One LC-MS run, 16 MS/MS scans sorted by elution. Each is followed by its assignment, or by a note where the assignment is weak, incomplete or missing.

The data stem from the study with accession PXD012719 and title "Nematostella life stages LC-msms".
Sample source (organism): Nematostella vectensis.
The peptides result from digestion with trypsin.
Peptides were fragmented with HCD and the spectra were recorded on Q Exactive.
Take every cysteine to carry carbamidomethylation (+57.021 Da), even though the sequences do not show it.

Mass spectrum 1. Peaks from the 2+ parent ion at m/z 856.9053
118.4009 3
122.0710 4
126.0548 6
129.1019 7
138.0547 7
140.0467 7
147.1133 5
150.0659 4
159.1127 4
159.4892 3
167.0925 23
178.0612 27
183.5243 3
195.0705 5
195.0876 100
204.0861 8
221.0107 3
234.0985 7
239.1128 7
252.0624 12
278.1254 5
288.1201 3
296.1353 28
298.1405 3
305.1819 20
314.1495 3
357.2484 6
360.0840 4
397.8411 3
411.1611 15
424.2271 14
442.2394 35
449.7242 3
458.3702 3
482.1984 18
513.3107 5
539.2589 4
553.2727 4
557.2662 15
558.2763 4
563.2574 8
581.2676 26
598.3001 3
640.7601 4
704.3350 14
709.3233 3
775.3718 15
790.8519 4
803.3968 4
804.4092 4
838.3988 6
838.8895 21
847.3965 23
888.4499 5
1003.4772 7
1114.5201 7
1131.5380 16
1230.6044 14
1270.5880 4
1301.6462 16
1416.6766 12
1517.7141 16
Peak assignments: y1 +K = 147.1133; y3 +TG = 305.1819; y4 +H = 442.2394; y5 +D = 557.2662; y6 +F = 704.3350; y7 +A = 775.3718; y8 +L = 888.4499; y9 +D = 1003.4772; y10 +Q = 1131.5380; y11 +V = 1230.6044; y12 +A = 1301.6462; y13 +D = 1416.6766; y14 +T = 1517.7141; b2 +GH = 195.0876; b3 +T = 296.1353; b4 +D = 411.1611; b5 +A = 482.1984; b6 +V = 581.2676; b7 +Q = 709.3233; y1-H2O = 129.1019; y4-H2O = 424.2271; y5-H2O = 539.2589; y10-NH3 = 1114.5201; b3-H2O = 278.1254; b6-H2O = 563.2574; a2 = 167.0925; a6 = 553.2727; p-H2O^2 = 847.3965; int. HT = 239.1128; int. TDA = 288.1201
Likeliest peptide: GHTDAVQDLAFDHTGK via the M+1 peak
Confidence: 0.99
Chemical formula: C73H110N22O26

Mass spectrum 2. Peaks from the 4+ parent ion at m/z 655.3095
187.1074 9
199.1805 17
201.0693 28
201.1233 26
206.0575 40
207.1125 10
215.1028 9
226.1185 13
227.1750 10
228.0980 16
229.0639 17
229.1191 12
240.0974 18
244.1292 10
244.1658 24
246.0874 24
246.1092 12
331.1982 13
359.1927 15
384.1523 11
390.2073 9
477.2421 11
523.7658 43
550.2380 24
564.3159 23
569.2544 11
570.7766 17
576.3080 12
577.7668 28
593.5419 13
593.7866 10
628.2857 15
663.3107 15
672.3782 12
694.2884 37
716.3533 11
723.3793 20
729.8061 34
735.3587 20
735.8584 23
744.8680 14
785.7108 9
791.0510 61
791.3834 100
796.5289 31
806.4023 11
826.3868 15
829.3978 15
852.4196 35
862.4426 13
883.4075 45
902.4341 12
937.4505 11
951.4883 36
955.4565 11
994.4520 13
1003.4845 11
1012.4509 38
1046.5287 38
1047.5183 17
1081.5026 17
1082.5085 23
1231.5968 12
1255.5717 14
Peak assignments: y3 +QSR = 390.2073; y4 +C = 550.2380; y6 +YL = 826.3868; y7 +G = 883.4075; y8 +E = 1012.4509; y9^2 +K = 570.7766; y10 +D = 1255.5717; y10^2 = 628.2857; y12^2 +TI = 735.3587; y20^3 = 791.0510; y20^4 = 593.5419; b2 +MN = 246.0874; y8-H2O = 994.4520; b2-NH3 = 229.0639; y12^2 isotope = 735.8584; y20^3 isotope = 791.3834
Likeliest peptide: MNPFDRGDTLTIDKEGYLCQSR via the M+2 peak
Confidence: 0.85
Chemical formula: C110H174N32O38S2

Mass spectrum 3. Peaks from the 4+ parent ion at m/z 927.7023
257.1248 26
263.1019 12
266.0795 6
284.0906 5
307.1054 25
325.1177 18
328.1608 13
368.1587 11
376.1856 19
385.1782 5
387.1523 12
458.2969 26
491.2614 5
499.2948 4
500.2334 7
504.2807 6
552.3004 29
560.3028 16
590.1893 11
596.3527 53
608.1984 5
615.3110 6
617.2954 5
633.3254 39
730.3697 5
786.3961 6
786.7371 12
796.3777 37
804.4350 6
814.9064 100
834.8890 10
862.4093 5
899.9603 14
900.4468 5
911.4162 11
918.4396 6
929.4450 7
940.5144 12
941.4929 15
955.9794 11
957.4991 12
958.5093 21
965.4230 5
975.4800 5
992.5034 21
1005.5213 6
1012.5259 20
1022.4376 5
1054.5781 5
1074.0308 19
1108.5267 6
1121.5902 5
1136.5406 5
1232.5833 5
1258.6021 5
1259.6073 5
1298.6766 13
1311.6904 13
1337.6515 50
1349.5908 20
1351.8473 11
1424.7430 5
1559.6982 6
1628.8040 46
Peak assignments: y4 = 458.2969; y7 +NMT = 804.4350; y8 +H = 941.4929; y9 +A = 1012.5259; y15 = 1628.8040; y15^2 = 814.9064; y17^2 +GI = 899.9603; y19^2 +GQ = 992.5034; y20^2 +Y = 1074.0308; y22^3 +PI = 786.3961; b3 +AAN = 257.1248; b4 +A = 328.1608; b5 +G = 385.1782; b10 = 918.4396; b14 = 1349.5908; b5-NH3 = 368.1587; int. PGDYAI = 617.2954; y22^3 isotope = 786.7371
Likeliest peptide: AANAGPLDAHVDGCPIYGQGIPGDYAIAHNMTPLTK via the M+2 peak
Confidence: 0.90
Chemical formula: C162H249N45O51S2

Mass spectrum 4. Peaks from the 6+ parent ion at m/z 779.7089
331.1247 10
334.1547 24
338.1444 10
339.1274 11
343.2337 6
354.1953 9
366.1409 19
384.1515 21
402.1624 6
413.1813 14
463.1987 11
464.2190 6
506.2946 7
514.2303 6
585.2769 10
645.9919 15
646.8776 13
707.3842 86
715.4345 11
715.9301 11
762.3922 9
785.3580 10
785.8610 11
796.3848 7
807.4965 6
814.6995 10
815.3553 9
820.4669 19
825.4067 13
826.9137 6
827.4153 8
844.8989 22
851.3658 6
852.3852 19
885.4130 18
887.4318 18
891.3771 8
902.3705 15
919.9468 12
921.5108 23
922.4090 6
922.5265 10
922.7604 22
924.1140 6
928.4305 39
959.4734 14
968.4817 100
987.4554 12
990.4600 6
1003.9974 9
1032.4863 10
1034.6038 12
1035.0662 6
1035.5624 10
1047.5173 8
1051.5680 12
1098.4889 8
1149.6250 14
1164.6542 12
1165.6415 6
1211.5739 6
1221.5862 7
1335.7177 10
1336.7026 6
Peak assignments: no assignments
Likeliest peptide: no reliable match

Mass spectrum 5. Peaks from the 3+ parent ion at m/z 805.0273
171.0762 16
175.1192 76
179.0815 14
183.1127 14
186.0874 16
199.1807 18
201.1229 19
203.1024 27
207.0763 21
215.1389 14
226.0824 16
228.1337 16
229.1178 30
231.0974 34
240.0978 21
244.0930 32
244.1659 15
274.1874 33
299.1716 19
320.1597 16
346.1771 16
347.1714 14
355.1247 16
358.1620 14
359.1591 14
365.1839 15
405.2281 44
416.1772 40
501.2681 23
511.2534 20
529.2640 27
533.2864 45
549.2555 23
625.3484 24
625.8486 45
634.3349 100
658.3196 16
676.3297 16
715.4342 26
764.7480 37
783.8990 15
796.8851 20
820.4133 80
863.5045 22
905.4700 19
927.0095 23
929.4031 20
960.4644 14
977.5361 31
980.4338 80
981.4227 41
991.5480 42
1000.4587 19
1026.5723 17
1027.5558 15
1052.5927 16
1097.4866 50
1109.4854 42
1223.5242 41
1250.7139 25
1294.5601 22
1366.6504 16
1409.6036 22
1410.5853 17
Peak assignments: y1 +R = 175.1192; y2 +V = 274.1874; y3 +M = 405.2281; y4 +Q = 533.2864; y5 +T = 634.3349; y6 +W = 820.4133; y8 +EC = 1109.4854; y9 +N = 1223.5242; y10 +A = 1294.5601; y11 +D = 1409.6036; b2 +TE = 231.0974; b3 +Q = 359.1591; b4 +G = 416.1772; b5 +I = 529.2640; b6 +F = 676.3297; b5-H2O = 511.2534; b6-H2O = 658.3196; a2 = 203.1024; a5 = 501.2681; int. QG = 186.0874; int. QD = 244.0930; int. QGI = 299.1716; int. FAQ = 347.1714
Likeliest peptide: TEQGIFAQQDANECWTQMVR via the M+1 peak
Confidence: 0.95
Chemical formula: C101H154N30O35S2

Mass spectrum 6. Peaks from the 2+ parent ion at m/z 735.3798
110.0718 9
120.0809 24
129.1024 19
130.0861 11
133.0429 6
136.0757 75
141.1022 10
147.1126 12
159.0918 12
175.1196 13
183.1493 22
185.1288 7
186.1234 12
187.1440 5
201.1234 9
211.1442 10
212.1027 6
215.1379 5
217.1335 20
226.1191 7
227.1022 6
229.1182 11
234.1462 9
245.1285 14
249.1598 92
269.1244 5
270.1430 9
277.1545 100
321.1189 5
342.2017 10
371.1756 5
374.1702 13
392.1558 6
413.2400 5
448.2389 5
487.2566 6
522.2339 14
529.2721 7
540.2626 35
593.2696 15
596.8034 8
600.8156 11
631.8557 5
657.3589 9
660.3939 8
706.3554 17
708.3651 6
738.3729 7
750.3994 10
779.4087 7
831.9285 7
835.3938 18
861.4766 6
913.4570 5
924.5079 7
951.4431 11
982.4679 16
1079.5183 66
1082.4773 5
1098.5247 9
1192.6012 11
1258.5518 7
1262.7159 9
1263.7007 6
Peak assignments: y1 +K = 147.1126; y2 +S = 234.1462; y4 +CQ = 522.2339; y5 +A = 593.2696; y6 +L = 706.3554; y7 +E = 835.3938; y8 +F = 982.4679; y9 +P = 1079.5183; y9^2 = 540.2626; y10 +L = 1192.6012; y10^2 = 596.8034; b2 +YL = 277.1545; y1-H2O = 129.1024; y1-NH3 = 130.0861; a2 = 249.1598; int. LP-CO = 183.1493; int. LA = 185.1288; int. LP = 211.1442; int. PF-CO = 217.1335; int. PF = 245.1285; int. PFE = 374.1702; int. LPFE = 487.2566; immonium F = 120.0809; immonium C(cam) = 133.0429; immonium Y = 136.0757
Likeliest peptide: YLLPFELACQSK via the M+1 peak
Confidence: 0.99
Chemical formula: C68H105N15O19S

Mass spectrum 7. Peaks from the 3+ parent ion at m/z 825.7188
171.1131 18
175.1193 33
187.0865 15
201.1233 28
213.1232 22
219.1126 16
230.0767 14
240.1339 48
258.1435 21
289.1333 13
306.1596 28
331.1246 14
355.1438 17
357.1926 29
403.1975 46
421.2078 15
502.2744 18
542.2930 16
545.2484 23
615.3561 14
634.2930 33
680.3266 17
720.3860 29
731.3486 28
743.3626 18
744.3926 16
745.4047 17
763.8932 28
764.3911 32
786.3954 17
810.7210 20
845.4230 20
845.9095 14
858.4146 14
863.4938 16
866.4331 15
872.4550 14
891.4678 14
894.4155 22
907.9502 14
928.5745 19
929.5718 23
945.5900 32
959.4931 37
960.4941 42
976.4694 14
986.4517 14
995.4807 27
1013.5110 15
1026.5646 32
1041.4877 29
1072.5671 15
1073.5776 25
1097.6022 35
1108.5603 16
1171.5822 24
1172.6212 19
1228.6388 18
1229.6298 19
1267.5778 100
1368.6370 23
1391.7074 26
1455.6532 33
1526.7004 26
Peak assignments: y4 = 545.2484; y6 +SV = 731.3486; y7 +Y = 894.4155; y8 +F = 1041.4877; y10 +PE = 1267.5778; y10^2 = 634.2930; y11 +T = 1368.6370; y12 +S = 1455.6532; y13 +A = 1526.7004; y18^2 = 986.4517; b2 +AV = 171.1131; b3 +W = 357.1926
Likeliest peptide: AVWFGGSMLASTPEFYSVCHTK
Confidence: 0.99
Chemical formula: C113H163N27O32S2

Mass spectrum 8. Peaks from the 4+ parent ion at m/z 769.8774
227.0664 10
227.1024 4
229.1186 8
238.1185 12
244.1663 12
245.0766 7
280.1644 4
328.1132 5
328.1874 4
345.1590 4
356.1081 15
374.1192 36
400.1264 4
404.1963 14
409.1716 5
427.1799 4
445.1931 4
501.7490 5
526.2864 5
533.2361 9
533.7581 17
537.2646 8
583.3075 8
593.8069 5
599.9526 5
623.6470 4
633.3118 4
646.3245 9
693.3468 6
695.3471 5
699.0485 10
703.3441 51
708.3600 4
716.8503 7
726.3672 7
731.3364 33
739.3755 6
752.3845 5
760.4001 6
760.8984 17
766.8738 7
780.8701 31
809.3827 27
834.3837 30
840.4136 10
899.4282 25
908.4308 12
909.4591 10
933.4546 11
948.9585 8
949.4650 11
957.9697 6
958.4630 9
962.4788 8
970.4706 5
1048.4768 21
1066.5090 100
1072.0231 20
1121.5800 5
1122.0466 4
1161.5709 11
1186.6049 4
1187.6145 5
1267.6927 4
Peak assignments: y2 +PK = 244.1663; y3 +C = 404.1963; y4 +E = 533.2361; y5 +L = 646.3245; y6 +G = 703.3441; y7 +M = 834.3837; y8 +V = 933.4546; y9 +D = 1048.4768; y10 +L = 1161.5709; b8^2 = 501.7490; b9^2 +A = 537.2646; b10 +L = 1186.6049; b10^2 = 593.8069; b12^2 +CD = 731.3364; b13^2 +V = 780.8701; b14^2 +G = 809.3827; b16^2 +PT = 908.4308; b17^2 +V = 957.9697; b19^2 +LD = 1072.0231; b16-H2O^2 = 899.4282; b17-H2O^2 = 948.9585; b17-NH3^2 = 949.4650; int. LD = 229.1186; int. VLD = 328.1874; int. ALC = 345.1590; int. PTVLD = 526.2864; b17^2 isotope = 958.4630; b10 isotope = 1187.6145
Likeliest peptide: FRQFTHNAALCDVGPTVLDVMGLECPK via the M+1 peak
Confidence: 0.99
Chemical formula: C134H211N37O40S3

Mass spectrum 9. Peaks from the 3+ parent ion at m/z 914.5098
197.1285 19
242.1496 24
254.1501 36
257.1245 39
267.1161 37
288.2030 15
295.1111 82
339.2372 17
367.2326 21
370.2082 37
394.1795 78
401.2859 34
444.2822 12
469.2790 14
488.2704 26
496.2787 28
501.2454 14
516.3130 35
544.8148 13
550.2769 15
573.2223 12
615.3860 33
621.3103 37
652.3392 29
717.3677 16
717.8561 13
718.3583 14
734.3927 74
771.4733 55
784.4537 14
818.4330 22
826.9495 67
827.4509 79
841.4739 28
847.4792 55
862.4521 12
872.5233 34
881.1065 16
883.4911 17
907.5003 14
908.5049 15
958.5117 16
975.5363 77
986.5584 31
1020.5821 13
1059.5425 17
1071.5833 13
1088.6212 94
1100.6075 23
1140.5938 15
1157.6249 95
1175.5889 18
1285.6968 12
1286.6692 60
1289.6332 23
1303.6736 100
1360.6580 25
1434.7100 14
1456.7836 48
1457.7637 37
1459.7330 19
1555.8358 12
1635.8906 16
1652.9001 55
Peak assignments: y2 +IR = 288.2030; y3 +I = 401.2859; y4 +D = 516.3130; y5 +V = 615.3860; y7 +GV = 771.4733; y8 +T = 872.5233; y9 +N = 986.5584; y10 +N = 1100.6075; y11 +G = 1157.6249; y12 +E = 1286.6692; y14 +GL = 1456.7836; y15 +V = 1555.8358; y16 +P = 1652.9001; y16^2 = 826.9495; y17^2 +L = 883.4911; b5 = 550.2769; b6 +A = 621.3103; b7 +L = 734.3927; b8 +L = 847.4792; b9 +Q = 975.5363; b9^2 = 488.2704; b10 +L = 1088.6212; b10^2 = 544.8148; y11-NH3 = 1140.5938; y16-NH3 = 1635.8906; y16-NH3^2 = 818.4330; b7-NH3 = 717.3677; b9-NH3 = 958.5117; b10-NH3 = 1071.5833; p-NH3^3 = 908.5049; int. PV = 197.1285; int. LQ = 242.1496; int. PVG = 254.1501; int. NAA = 257.1245; int. LPVG = 367.2326; int. NAAL = 370.2082; int. PVGLE = 496.2787; y16^2 isotope = 827.4509
Likeliest peptide: LNHNAALLQLPVGLEGNNTGVVDIIR via the M+1 peak
Confidence: 0.99
Chemical formula: C120H202N36O37

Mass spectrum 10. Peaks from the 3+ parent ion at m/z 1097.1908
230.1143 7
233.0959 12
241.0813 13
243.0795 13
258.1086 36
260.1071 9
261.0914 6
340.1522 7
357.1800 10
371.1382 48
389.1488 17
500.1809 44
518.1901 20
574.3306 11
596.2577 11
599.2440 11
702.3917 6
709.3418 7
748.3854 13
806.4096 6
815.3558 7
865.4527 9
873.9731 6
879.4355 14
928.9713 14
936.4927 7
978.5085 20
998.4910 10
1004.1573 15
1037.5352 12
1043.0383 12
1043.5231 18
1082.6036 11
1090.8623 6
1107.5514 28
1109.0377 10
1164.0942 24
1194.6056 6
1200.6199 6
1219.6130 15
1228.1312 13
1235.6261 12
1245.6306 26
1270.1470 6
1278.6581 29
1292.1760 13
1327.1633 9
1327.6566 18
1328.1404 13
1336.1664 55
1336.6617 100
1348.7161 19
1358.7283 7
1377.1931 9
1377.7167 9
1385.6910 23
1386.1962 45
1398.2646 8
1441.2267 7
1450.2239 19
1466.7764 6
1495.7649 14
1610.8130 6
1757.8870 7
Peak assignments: y6 = 574.3306; y7 +Q = 702.3917; y8 +Y = 865.4527; y9 +A = 936.4927; y10 +T = 1037.5352; y12 +HA = 1245.6306; y13 +L = 1358.7283; y14 +H = 1495.7649; y14^2 = 748.3854; y15 +D = 1610.8130; y16 +F = 1757.8870; y16^2 = 879.4355; y17^2 +V = 928.9713; y18^2 +V = 978.5085; y19^2 +E = 1043.0383; y20^2 +E = 1107.5514; y21^2 +L = 1164.0942; y22^2 +Q = 1228.1312; y23^2 +T = 1278.6581; y24^2 +D = 1336.1664; y25^2 +V = 1385.6910; y26^2 +E = 1450.2239; b2 +EM = 261.0914; b3 +Q = 389.1488; b4 +E = 518.1901; y22-NH3^2 = 1219.6130; y23-NH3^2 = 1270.1470; y24-H2O^2 = 1327.1633; y24-NH3^2 = 1327.6566; y25-NH3^2 = 1377.1931; y26-H2O^2 = 1441.2267; b2-H2O = 243.0795; b3-H2O = 371.1382; b4-H2O = 500.1809; b5-H2O = 599.2440; a2 = 233.0959; p-NH3^3 = 1090.8623; int. TQ = 230.1143; int. QE = 258.1086; int. MQ = 260.1071; int. QEV = 357.1800; y24^2 isotope = 1336.6617; y25^2 isotope = 1386.1962
Likeliest peptide: EMQEVDTQLEEVVFDHLHATAYQGTALGR via the M+2 peak
Confidence: 0.99
Chemical formula: C142H219N39O49S

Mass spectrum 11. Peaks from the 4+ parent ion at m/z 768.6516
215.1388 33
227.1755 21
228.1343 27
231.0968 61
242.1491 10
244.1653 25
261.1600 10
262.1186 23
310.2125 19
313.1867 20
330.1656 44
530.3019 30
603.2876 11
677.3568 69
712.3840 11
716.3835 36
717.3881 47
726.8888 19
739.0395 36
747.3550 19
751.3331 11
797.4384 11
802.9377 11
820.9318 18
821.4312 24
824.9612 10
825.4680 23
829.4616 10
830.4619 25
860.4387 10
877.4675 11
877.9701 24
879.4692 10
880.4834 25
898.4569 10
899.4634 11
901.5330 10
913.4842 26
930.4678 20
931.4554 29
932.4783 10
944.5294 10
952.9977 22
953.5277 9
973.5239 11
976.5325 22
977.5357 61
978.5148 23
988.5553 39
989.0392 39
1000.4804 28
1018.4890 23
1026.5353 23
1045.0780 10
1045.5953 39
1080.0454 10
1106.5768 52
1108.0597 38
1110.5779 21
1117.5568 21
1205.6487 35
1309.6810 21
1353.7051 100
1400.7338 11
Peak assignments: y2 +PK = 244.1653; y7 = 879.4692; y8 +F = 1026.5353; y11 +PVM = 1353.7051; y11^2 = 677.3568; y12^2 +V = 726.8888; y14^2 +ST = 820.9318; y15^2 +L = 877.4675; b5 = 603.2876; b9 = 931.4554; b10 +S = 1018.4890; b11 +V = 1117.5568; b10-H2O = 1000.4804; b18-H2O^2 = 898.4569; int. QAL = 313.1867; y14^2 isotope = 821.4312; y15^2 isotope = 877.9701
Likeliest peptide: IKDMDATGVSVQALSTVPVMFSYWAKPK via the M+2 peak
Confidence: 0.90
Chemical formula: C140H221N33O40S2

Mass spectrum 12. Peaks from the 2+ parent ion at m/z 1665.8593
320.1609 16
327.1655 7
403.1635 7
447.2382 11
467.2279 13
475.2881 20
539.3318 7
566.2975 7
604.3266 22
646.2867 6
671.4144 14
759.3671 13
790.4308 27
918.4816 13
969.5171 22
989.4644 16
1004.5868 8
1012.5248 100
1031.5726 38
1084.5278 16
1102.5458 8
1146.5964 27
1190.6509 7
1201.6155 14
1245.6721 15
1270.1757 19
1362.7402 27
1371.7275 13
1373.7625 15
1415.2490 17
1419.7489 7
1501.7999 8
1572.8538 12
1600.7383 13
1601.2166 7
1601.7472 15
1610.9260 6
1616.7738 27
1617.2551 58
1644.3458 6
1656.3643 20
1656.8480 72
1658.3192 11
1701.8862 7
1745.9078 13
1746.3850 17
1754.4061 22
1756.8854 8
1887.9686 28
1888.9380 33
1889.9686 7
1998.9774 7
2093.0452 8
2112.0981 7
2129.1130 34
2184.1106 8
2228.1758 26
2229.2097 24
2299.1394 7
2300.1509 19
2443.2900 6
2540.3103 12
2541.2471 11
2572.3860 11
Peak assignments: y4 = 475.2881; y5 +E = 604.3266; y7 +SV = 790.4308; y8 +Q = 918.4816; y9 +L = 1031.5726; y10 +D = 1146.5964; y11 +V = 1245.6721; y12 +K = 1373.7625; y13 +Q = 1501.7999; y14 +A = 1572.8538; y15 +E = 1701.8862; y17 +GE = 1887.9686; y19 +LQ = 2129.1130; y20 +V = 2228.1758; b3 +ICE = 403.1635; b6 +VSG = 646.2867; b7 +I = 759.3671; b9 +ET = 989.4644; b10 +I = 1102.5458; b11 +V = 1201.6155; b20 = 2184.1106; b21 +D = 2299.1394; b23 +LQ = 2540.3103; y18-NH3 = 1998.9774; y19-NH3 = 2112.0981; y25-NH3^2 = 1362.7402; b10-H2O = 1084.5278; p-H2O^2 = 1656.3643; p-NH3^2 = 1656.8480; b21 isotope = 2300.1509
Likeliest peptide: ICEVSGIETIVLQGEEAQKVDLQSVENTLK via the M+1 peak
Confidence: 0.98
Chemical formula: C142H241N37O52S

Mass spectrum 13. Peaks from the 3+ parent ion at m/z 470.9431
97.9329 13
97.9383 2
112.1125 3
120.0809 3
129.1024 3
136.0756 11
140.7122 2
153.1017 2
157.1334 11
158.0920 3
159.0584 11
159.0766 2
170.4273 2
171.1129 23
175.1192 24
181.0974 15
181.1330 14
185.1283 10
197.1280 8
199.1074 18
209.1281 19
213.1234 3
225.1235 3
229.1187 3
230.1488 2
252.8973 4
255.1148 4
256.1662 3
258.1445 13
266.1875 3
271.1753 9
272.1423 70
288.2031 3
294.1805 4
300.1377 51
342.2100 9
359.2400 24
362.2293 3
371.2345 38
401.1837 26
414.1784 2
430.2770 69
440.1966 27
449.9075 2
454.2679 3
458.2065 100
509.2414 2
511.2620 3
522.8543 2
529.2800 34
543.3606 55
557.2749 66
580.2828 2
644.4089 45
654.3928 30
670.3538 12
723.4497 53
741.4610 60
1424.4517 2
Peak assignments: y1 +R = 175.1192; y2 +L = 288.2031; y3 +A = 359.2400; y4 +A = 430.2770; y5 +L = 543.3606; y6 +T = 644.4089; y7 +P = 741.4610; y7^2 = 371.2345; b2 +[Delta:H(2)C(2)]-CI = 300.1377; b3 +T = 401.1837; b4 +G = 458.2065; b5 +V = 557.2749; b6 +L = 670.3538; y1-NH3 = 158.0920; y2-NH3 = 271.1753; y3-NH3 = 342.2100; y7-H2O = 723.4497; y7-H2O^2 = 362.2293; b4-H2O = 440.1966; a1 = 159.0584; a2 = 272.1423; a5 = 529.2800; int. LA-CO = 157.1334; int. TG = 159.0766; int. PT-CO = 171.1129; int. PT-H2O = 181.0974; int. LA = 185.1283; int. PT = 199.1074; int. LAA = 256.1662; int. TGV = 258.1445; int. PTLAA = 454.2679
Likeliest peptide: [Delta:H(2)C(2)]-CITGVLPTLAALR
Confidence: 0.90

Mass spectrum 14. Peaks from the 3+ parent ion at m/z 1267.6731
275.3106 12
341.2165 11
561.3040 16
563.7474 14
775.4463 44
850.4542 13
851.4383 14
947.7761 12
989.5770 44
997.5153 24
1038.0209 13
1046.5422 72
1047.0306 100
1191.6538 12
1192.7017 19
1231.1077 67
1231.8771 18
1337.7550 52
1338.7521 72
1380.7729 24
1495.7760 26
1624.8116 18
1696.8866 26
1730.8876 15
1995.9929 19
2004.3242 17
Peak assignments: y6 = 775.4463; y8 +TL = 989.5770; y11 +YDI = 1380.7729; y12 +D = 1495.7760; y13 +E = 1624.8116; y18^2 = 1046.5422; b10 = 1191.6538; b11 +F = 1338.7521; y18-NH3^2 = 1038.0209
Likeliest peptide: VLKPPQ[Deamidated]WDILFPKSGPPTTAEDYDITLLTCLLR via the M+2 peak
Confidence: 0.70
Competing matches: VLKPPQWDILFPKSGPPTTAEDYDITLLTCLLR via the M+3 peak - 0.20
A deamidated peptide is hard to tell from a heavier isotope of the unmodified one.

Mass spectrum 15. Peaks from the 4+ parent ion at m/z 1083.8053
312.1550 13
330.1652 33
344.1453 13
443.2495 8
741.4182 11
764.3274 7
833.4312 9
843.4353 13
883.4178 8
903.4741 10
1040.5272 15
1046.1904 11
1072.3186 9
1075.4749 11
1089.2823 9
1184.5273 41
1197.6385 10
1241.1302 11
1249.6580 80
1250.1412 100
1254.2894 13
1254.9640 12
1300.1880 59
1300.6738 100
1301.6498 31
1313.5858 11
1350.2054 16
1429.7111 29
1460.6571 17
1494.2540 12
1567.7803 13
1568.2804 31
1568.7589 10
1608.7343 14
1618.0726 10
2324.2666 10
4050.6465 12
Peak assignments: y8 = 903.4741; y24^2 = 1250.1412; y25^2 +T = 1300.6738; y26^2 +V = 1350.2054; y28^2 +QC = 1494.2540; y29^2 +F = 1567.7803; y35^3 = 1254.2894; b3 +LDT = 330.1652; b4 +L = 443.2495; b7 +QGL = 741.4182; b11 = 1197.6385; y20-NH3^2 = 1040.5272; y24-H2O^2 = 1241.1302; b3-H2O = 312.1550; int. LDD = 344.1453; y29^2 isotope = 1568.2804
Likeliest peptide: LDTLQGLLDDIFQCVTPSAFSHSLLVNN[Deamidated]AGSLGDLSRPMK via the M+1 peak
Confidence: 0.35
Competing matches: LDTLQGLLDDIFQCVTPSAFSHSLLVN[Deamidated]NAGSLGDLSRPMK via the M+1 peak - 0.30; LDTLQGLLDDIFQCVTPSAFSHSLLVNNAGSLGDLSRPMK via the M+2 peak - 0.20
A deamidated peptide is hard to tell from a heavier isotope of the unmodified one.

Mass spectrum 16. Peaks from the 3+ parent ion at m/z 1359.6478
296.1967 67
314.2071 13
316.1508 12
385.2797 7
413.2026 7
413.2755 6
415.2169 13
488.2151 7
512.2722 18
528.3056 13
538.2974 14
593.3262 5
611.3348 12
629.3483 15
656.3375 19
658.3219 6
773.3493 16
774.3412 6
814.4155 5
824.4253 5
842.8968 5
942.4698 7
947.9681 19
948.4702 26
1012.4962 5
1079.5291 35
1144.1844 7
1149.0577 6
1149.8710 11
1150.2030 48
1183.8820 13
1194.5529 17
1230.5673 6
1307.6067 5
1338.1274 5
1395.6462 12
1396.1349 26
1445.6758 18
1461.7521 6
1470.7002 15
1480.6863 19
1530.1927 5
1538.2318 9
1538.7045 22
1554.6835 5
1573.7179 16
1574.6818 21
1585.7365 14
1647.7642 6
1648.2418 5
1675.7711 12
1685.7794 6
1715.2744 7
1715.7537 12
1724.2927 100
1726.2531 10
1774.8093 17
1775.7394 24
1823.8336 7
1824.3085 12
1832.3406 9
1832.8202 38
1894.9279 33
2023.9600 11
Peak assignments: y4 = 538.2974; y6 +FE = 814.4155; y7 +Q = 942.4698; y8 +H = 1079.5291; y9 +D = 1194.5529; y11 +YI = 1470.7002; y12 +D = 1585.7365; y13^2 +V = 842.8968; y15 +PI = 1894.9279; y15^2 = 947.9681; y16 +E = 2023.9600; y16^2 = 1012.4962; y18^2 +SW = 1149.0577; y19^2 +Y = 1230.5673; y21^2 +NT = 1338.1274; y22^2 +D = 1395.6462; y24^2 +AV = 1480.6863; y26^2 +AD = 1573.7179; y28^2 +GF = 1675.7711; y29^2 +P = 1724.2927; y30^2 +T = 1774.8093; y31^2 +D = 1832.3406; b3 +LTV = 314.2071; b4 +V = 413.2755; b5 +D = 528.3056; b6 +T = 629.3483; y29-H2O^2 = 1715.2744; y29-NH3^2 = 1715.7537; y31-NH3^2 = 1823.8336; b3-H2O = 296.1967; b6-H2O = 611.3348; a4 = 385.2797; int. VDT = 316.1508; int. VDTP = 413.2026; int. TVVD = 415.2169; int. PGFAD = 488.2151; y15^2 isotope = 948.4702
Likeliest peptide: LTVVDTPGFADAVDNTYSWEPIVDYIDHQFESYLR via the M+1 peak
Confidence: 0.99
Chemical formula: C187H267N43O60